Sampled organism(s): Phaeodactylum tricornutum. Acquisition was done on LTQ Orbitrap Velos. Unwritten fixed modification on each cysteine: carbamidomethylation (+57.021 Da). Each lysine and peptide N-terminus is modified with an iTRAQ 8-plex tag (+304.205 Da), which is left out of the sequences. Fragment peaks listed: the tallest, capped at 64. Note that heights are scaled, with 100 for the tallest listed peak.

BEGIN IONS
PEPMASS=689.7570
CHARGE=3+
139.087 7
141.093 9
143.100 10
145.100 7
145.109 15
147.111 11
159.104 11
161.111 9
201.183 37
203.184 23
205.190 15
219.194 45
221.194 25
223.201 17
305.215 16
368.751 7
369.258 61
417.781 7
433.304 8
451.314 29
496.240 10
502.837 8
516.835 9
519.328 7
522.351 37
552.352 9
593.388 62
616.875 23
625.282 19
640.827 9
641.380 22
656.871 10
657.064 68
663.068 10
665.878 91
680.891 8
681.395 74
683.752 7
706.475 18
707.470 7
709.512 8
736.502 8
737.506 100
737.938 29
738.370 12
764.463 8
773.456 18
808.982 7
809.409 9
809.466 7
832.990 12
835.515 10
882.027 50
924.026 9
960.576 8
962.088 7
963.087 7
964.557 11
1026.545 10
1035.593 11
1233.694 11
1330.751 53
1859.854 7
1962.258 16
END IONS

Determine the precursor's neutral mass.
Mass (neutral) 2066.249 Da, computed as (m/z − 1.00728) × 3.

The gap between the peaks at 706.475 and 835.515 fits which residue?
A residue mass of 129.043, that of glutamate (E), matches the observed gap of 129.040.

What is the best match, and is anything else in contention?
- KPPTAEEIAAK, probability 0.99

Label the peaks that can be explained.
whole tag (305.215), b(1)^2 (369.258), b(2)^2 (417.781), y(1)-H2O (433.304), y(1) (451.314), int PPTAE (496.240), b(4)^2 (516.835), y(2) (522.351), b(5)^2 (552.352), y(3) (593.388), b(6)^2 (616.875), int PPTAEE (625.282), y(10)-H2O^2 (656.871), y(10)^2 (665.878), b(7)^2 (681.395), prec-H2O^3 (683.752), y(4) (706.475), y(4) iso1 (707.470), a(1) (709.512), b(1) (737.506), b(8)^2 (737.938), b(9)^2 (773.456), b(10)^2 (808.982), y(5) (835.515), y(6) (964.557), y(7) (1035.593), y(9) (1233.694), y(10) (1330.751)

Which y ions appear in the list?
y1, y2, y3, y4, y5, y6, y7, y9 and y10.

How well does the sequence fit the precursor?
The m/z calculates to 689.7574, so the error is -0.6 ppm.

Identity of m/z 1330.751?
That peak, m/z 1330.751, is y(10): the last 10 residues (PPTAEEIAAK), charge 1+.